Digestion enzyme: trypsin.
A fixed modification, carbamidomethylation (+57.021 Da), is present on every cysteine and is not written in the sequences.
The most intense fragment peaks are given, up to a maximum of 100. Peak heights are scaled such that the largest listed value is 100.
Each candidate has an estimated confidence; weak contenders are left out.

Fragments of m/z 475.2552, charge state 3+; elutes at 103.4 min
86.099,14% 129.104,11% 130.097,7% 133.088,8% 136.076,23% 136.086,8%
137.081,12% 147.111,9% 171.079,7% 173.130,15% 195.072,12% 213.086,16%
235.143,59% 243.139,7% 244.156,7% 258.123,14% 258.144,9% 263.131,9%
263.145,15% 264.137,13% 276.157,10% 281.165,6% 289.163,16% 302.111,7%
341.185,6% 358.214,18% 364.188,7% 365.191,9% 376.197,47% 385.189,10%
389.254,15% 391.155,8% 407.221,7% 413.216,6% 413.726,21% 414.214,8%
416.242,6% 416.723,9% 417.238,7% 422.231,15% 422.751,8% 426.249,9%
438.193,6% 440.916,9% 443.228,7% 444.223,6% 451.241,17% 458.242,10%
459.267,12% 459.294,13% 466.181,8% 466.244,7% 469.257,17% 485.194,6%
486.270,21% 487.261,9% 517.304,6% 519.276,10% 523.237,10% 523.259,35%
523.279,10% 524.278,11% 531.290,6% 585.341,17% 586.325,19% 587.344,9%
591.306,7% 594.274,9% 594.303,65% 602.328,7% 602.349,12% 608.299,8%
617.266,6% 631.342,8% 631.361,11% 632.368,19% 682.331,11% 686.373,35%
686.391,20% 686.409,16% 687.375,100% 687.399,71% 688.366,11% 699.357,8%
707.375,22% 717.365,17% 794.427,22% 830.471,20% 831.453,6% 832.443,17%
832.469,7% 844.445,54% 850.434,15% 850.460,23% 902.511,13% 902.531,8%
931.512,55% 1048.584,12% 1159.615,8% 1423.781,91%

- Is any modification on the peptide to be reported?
  No modification to report.

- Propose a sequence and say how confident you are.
  KHHQVSIAFSGGR
How sure: 99%

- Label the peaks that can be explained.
    86.099 imm. L/I
  289.163 y3
  341.185 y10+++
  376.197 y4
  407.221 b7-NH3++
  469.257 p-H2O+++
  523.259 y5
  531.290 b4
  594.303 y6
  699.357 b6-H2O
  707.375 y7
  717.365 b6
  794.427 y8
  830.471 b7
  1048.584 b9